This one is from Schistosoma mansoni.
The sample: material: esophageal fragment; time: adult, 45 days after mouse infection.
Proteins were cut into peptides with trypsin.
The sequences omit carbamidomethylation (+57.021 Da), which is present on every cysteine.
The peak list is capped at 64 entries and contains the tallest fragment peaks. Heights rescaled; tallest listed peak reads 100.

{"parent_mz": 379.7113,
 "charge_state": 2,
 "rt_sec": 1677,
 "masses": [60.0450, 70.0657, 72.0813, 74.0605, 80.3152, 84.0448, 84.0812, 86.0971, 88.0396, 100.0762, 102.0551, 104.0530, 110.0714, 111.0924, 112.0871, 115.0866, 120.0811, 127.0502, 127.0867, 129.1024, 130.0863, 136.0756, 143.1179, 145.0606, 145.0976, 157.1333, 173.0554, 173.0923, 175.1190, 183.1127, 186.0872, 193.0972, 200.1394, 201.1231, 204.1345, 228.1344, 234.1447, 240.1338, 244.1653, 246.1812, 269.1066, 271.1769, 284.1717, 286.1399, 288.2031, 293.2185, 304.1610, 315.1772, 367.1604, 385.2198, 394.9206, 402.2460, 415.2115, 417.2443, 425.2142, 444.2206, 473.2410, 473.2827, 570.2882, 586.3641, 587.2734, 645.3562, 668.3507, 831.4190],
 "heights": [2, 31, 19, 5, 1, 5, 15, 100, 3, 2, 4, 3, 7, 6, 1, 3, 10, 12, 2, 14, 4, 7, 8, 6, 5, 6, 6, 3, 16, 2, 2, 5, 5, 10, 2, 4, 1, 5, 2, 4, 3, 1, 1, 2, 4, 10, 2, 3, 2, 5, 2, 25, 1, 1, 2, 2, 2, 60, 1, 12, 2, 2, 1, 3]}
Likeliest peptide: GDLANIR, 99%
Modified residues: none | Molecular formula: C31H55N11O11 | Calculated mass: 757.4083 Da | Neutral mass: 757.408 Da | Order not shown by the fragments: G1-D2
Peak annotations:
| m/z | ion |
|---|---|
| 86.0971 | imm. L/I |
| 88.0396 | imm. D |
| 112.0871 | imm. R-NH3 |
| 145.0606 | a2 |
| 173.0554 | b2 |
| 175.1190 | y1 |
| 186.0872 | int AN |
| 200.1394 | int NI-CO |
| 228.1344 | int NI |
| 271.1769 | y2-NH3 |
| 286.1399 | b3 |
| 288.2031 | y2 |
| 385.2198 | y3-NH3 |
| 402.2460 | y3 |
| 473.2827 | y4 |
| 586.3641 | y5 |